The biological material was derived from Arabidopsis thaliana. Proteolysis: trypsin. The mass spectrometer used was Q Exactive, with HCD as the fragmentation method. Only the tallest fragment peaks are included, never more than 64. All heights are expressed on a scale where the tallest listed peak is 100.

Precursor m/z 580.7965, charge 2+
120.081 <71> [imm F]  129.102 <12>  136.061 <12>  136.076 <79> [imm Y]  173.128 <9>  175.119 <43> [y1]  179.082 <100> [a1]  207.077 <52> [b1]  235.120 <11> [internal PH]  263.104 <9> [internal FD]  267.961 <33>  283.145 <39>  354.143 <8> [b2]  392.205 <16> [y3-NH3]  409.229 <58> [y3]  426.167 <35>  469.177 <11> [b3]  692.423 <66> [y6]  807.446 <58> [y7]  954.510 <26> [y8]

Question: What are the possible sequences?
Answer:
#1 [+43.0058]-YFDLGLPHR (85%)